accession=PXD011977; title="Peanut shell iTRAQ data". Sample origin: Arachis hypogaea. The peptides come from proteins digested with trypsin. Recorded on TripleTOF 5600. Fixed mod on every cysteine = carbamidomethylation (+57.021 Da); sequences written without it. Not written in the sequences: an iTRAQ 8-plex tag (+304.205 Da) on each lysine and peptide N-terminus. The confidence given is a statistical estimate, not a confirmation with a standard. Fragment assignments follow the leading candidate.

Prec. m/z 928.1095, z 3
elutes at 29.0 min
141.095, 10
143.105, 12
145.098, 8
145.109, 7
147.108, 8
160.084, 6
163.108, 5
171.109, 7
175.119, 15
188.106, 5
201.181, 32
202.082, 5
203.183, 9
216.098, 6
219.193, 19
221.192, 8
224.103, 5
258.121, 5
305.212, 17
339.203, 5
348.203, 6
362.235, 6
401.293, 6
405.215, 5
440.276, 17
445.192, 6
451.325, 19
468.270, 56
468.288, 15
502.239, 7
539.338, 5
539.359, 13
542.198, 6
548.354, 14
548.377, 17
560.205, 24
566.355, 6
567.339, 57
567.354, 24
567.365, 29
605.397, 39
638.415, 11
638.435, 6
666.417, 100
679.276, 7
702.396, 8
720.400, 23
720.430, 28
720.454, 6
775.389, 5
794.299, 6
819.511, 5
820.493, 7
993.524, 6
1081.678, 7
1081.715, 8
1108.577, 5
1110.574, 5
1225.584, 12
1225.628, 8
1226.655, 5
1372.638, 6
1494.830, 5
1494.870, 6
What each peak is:
- int. NT-28, 188.11
- int. SN, 202.08
- int. NT, 216.10
- a1, 440.28
- y1, 451.33
- b1, 468.27
- a2, 539.36
- y2, 548.38
- int. PTMDD, 560.21
- b2, 567.34
- y3, 605.40
- a3, 638.42
- b3, 666.42
- y4, 720.43
- y8, 1108.58
- b7, 1110.57
- b8, 1225.63
First choice: YVVPTMDDFSNTDSSVN(deam)GPK
Probability: 99%
Other possibilities: none
Mods: deamidation on N17
Calculated monoisotopic mass: 2781.3629 Da
Backbone bonds with an ion: 10 of 19
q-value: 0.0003
Observed mass: 2781.307 Da
Residues the ladder does not order: P4-D7, F9-T12, D13-V16